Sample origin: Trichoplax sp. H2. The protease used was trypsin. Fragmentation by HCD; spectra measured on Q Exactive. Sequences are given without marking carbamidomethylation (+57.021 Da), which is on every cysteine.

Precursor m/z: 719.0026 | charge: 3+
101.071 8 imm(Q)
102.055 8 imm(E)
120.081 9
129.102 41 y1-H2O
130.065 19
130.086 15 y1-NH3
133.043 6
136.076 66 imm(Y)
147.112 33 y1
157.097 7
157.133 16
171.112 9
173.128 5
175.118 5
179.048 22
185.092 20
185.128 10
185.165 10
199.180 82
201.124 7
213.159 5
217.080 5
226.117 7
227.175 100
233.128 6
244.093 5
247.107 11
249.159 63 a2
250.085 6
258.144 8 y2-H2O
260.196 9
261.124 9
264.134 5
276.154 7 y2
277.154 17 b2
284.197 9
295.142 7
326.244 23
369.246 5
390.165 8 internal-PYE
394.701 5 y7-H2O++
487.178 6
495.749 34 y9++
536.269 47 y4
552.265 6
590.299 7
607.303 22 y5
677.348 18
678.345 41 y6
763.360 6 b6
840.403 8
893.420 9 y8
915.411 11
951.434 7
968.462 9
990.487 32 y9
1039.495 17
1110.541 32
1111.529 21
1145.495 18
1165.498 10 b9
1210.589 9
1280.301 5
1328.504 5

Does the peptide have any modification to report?
Modifications to report: none.

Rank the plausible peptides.
LYNEKDWTDPSQAAPYEK (99%)
Likely co-fragmented peptide: ILVAAQYSNTDIK [z=2] - 227.175: b2; 260.196: y2; 326.244: b3; 677.348: y6; 840.403: y7; 968.462: y8; 1039.495: y9; 1110.541: y10